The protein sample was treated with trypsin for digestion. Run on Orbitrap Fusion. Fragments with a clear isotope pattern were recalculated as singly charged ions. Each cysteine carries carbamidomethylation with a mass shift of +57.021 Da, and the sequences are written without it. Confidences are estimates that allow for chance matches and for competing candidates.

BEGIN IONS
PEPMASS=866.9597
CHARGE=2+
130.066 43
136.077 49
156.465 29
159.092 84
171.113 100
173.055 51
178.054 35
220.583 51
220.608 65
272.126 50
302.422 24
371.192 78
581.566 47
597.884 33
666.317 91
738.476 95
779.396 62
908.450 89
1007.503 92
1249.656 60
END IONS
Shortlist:
  VAEAIELVELGEYAAR (90%)
Modified residues: none | Precursor error: +0.3 ppm | Explained intensity: 55% | Bonds covered: 7 of 15 | Precursor neutral mass: 1731.905 Da | Order taken from the database: V1-A2, E3-A4, E6-L7, G11-R16
Matched peaks:
m/z 136.077: imm(Y)
m/z 171.113: b2
m/z 272.126: internal AEA
m/z 371.192: b4
m/z 666.317: y6
m/z 779.396: y7
m/z 908.450: y8
m/z 1007.503: y9
m/z 1249.656: y11